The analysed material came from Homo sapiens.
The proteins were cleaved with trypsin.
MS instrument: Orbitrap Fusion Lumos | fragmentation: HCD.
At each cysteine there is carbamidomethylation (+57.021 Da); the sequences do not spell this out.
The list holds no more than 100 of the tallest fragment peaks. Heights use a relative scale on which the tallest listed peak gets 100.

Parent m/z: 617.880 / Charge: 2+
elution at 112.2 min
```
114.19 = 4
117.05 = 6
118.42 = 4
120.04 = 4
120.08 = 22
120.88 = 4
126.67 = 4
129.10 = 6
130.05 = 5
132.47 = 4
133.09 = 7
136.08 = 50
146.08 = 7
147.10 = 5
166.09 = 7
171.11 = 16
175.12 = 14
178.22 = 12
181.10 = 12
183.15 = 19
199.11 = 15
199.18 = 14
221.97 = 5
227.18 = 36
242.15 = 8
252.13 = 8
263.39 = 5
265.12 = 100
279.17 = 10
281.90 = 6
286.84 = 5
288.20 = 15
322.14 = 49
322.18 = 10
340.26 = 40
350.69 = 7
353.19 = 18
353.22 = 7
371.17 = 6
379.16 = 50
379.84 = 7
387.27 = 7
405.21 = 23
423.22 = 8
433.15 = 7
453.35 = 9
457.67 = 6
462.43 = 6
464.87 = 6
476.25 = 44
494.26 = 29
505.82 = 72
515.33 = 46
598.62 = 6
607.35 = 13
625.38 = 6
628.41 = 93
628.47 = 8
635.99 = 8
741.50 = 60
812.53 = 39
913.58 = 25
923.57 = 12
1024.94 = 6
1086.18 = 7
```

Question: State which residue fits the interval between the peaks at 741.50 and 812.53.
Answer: Peak-to-peak difference 71.03; matches alanine (A), residue mass 71.04.

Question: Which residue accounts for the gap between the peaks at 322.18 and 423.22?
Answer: For a gap of 101.04, the match is threonine (T), with residue mass 101.05.

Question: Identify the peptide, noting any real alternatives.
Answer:
#1 [-17.0265]-QLPTALLQVLR, 0.99

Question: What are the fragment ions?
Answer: 628.41 y5; 505.82 y9^2; 741.50 y6; 515.33 y4; 476.25 b5-H2O; 812.53 y7; 227.18 internal LL; 494.26 b5; 913.58 y8; 405.21 b4-H2O; 171.11 internal PT-CO; 288.20 y2; 199.11 internal PT; 175.12 y1; 199.18 internal LL-CO; 607.35 b6; 181.10 internal PT-H2O; 322.18 b3; 423.22 b4; 242.15 internal LQ; 387.27 y3

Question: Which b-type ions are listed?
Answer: b3, b4, b5 and b6.

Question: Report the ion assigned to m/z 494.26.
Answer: For m/z 494.26, the assignment is b5: the first 5 residues (QLPTA), charge 1+.